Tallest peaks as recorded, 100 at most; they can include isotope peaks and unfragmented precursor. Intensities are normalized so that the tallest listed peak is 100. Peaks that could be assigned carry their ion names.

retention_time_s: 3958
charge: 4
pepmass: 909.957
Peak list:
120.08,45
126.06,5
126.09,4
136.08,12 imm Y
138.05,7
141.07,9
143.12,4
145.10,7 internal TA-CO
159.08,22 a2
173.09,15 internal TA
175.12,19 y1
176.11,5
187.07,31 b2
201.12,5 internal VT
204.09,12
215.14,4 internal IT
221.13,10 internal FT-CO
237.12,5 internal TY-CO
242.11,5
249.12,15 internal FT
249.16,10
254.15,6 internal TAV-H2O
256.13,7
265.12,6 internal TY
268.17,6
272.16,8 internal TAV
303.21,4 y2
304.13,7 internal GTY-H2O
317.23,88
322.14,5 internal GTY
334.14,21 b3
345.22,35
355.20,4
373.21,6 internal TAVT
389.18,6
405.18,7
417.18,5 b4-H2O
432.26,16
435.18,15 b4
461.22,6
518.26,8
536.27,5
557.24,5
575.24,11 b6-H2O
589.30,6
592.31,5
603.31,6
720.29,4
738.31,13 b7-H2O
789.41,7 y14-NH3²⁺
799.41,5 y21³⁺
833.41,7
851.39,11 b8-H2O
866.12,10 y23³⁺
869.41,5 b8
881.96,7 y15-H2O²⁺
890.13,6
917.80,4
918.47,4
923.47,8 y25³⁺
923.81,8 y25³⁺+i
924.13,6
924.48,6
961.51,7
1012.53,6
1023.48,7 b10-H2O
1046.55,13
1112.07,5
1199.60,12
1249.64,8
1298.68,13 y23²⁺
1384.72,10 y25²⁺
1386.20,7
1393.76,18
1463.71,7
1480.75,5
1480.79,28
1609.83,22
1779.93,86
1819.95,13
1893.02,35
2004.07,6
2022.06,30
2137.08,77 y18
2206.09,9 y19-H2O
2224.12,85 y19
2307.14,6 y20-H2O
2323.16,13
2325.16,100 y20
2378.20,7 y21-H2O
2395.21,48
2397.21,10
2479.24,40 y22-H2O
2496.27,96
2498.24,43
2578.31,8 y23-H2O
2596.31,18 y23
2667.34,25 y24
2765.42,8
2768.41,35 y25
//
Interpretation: GEFTGTYITAVTATSNEIK(+58.01)ESPLHGTQNTINKR, long shot, 25%
Neutral mass: 3635.799 Da

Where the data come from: Organisms in this study: Homo sapiens and Mus musculus. Proteins were proteolysed with trypsin. MS instrument: Q Exactive.